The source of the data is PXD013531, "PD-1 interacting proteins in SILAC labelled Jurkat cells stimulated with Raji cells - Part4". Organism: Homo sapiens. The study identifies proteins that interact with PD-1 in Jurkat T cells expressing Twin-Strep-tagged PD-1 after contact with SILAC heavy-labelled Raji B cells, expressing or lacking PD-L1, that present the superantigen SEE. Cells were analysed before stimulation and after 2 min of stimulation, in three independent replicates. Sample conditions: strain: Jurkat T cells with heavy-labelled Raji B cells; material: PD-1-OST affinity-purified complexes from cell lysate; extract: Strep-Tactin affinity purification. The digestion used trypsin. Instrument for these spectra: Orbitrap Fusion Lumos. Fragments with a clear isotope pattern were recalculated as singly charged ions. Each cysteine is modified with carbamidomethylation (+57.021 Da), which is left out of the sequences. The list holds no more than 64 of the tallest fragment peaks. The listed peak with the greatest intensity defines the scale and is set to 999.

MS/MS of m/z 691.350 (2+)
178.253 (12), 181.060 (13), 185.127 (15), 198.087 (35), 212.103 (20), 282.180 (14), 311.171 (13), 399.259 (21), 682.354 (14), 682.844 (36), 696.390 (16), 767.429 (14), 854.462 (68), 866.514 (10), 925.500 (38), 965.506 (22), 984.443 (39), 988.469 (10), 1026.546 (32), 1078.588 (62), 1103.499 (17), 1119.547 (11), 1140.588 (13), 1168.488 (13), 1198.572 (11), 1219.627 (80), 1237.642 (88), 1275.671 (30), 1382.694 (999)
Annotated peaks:
185.127  y1
282.180  y2
696.390  y6
767.429  y7
854.462  y8
925.500  y9
1026.546  y10
1140.588  y11
1237.642  y12
1219.627  y12-H2O
682.844  prec-NH3²⁺
Putative IDs:
1. GSPNTASAEATLPR[Label:13C(6)15N(4)]: 0.99
Modifications: a heavy SILAC label on R14; Calculated mass: 1380.6873 Da; Share of listed intensity explained: 23%; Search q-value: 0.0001; Source protein: Integrator complex assembly factor BRAT1 (BRAT1, Q6PJG6)